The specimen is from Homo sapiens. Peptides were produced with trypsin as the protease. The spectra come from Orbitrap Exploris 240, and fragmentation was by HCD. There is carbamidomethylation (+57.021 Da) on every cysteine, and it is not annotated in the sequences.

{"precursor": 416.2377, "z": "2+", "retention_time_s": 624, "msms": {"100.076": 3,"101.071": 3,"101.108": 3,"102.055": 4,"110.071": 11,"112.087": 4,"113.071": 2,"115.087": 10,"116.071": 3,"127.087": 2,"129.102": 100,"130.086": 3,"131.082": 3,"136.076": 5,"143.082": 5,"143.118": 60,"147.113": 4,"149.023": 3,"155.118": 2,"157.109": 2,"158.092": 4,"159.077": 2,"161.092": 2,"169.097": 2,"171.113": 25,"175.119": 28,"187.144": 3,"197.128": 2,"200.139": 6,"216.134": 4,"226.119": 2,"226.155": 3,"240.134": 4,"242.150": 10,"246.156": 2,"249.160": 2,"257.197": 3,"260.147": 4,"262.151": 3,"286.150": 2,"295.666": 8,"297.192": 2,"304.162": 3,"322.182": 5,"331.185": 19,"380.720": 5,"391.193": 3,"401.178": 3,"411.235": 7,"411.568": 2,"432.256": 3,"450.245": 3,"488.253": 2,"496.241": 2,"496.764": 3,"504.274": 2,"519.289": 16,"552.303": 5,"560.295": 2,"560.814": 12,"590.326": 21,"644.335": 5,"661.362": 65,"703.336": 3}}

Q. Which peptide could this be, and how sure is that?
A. AVAASKER - 99%

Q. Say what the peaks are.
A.
101.108: K immonium
102.055: E immonium
112.087: R-NH3 immonium
115.087: AA-CO internal
131.082: AS-CO internal
143.082: AA internal
143.118: a2
157.109: y1-H2O
158.092: y1-NH3
159.077: AS internal
171.113: b2
175.119: y1
216.134: SK internal
242.150: b3
260.147: y4^2
286.150: y2-H2O
295.666: y5^2
304.162: y2
322.182: y6-H2O^2
331.185: y6^2
380.720: y7^2
432.256: y3
519.289: y4
590.326: y5
644.335: y6-NH3
661.362: y6

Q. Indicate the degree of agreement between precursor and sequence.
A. The m/z should be 416.2378 in theory, so the error is -0.2 ppm.